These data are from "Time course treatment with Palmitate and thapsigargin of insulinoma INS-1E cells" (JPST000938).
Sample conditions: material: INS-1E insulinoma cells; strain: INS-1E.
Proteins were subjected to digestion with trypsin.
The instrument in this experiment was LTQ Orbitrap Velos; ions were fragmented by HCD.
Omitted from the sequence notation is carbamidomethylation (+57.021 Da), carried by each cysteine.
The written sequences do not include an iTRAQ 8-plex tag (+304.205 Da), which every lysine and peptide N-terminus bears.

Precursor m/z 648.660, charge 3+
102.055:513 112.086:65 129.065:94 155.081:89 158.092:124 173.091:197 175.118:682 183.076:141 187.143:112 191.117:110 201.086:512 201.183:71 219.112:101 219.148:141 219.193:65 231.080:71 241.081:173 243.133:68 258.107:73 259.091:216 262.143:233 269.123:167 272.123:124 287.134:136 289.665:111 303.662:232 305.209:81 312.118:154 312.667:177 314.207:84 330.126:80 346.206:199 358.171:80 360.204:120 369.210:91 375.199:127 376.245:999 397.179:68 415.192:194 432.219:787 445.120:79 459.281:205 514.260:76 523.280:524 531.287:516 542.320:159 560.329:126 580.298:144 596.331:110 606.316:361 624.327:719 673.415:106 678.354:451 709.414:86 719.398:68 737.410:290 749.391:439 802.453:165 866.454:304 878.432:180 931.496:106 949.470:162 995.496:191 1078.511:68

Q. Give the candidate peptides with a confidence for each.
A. AM[Oxidation]TLEEAEAFVGAER
ID confidence: very strong

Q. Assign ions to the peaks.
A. 175.12 (y(1)) | 375.20 (y(3)) | 432.22 (y(4)) | 531.29 (y(5)) | 678.35 (y(6)) | 749.39 (y(7)) | 878.43 (y(8)) | 949.47 (y(9)) | 1078.51 (y(10)) | 376.25 (b(1)) | 523.28 (b(2)) | 624.33 (b(3)) | 737.41 (b(4)) | 866.45 (b(5)) | 995.50 (b(6)) | 158.09 (y(1)-NH3) | 287.13 (y(2)-NH3) | 358.17 (y(3)-NH3) | 415.19 (y(4)-NH3) | 514.26 (y(5)-NH3) | 459.28 (b(2)-CH4SO) | 560.33 (b(3)-CH4SO) | 606.32 (b(3)-H2O) | 673.42 (b(4)-CH4SO) | 719.40 (b(4)-H2O) | 802.45 (b(5)-CH4SO) | 931.50 (b(6)-CH4SO) | 596.33 (a(3)) | 709.41 (a(4)) | 129.07 (internal GA) | 173.09 (internal EA-CO) | 183.08 (internal EA-H2O) | 191.12 (internal AF-CO) | 201.09 (internal EA) | 219.11 (internal AF) | 241.08 (internal EE-H2O) | 243.13 (internal LE) | 258.11 (internal GAE) | 259.09 (internal EE) | 272.12 (internal AEA) | 312.12 (internal EEA-H2O) | 330.13 (internal EEA) | 102.06 (E immonium) | 112.09 (R-NH3 immonium) | 305.21 (cleaved tag)